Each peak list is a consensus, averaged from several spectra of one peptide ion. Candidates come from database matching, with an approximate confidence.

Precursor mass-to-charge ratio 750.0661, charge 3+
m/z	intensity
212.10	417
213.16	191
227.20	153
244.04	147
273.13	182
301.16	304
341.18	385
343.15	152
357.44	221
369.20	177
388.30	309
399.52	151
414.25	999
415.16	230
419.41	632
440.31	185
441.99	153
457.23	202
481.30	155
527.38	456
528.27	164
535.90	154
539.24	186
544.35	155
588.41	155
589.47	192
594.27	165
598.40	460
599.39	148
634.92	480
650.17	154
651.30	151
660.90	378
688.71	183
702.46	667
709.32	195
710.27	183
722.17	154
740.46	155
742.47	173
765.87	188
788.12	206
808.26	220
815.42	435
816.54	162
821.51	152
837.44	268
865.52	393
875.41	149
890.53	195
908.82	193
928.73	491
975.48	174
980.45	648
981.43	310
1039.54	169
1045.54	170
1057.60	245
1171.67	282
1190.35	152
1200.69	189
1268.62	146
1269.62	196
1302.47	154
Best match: EM[Oxidation]L[Label:13C(6)]IADGIDPNELLNSLAAVK (90%)
Mods: oxidation on M2 and a heavy SILAC label on L3
Calculated mass: 2247.1764 Da
Cleavages seen: 8 of 20
From protein: DNA-binding protein H-NS (hns, P0ACF8)
Order taken from the database: E1-D9, S16-L17, A18-K21
Matched peaks: {"388.30": "y4", "481.30": "a4", "539.24": "b10(2+)", "588.41": "y6", "634.92": "y12(2+)", "660.90": "b12(2+)", "702.46": "y7", "815.42": "y8", "816.54": "y8 M+1", "837.44": "a8", "865.52": "b8 or b16-H2O(2+)", "928.73": "y9", "980.45": "b9", "981.43": "b9 M+1", "1057.60": "y10", "1171.67": "y11", "1268.62": "y12"}

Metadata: Origin (species): Escherichia coli. Which fragmentation method? HCD. Fragment m/z values are accurate only to about 0.5.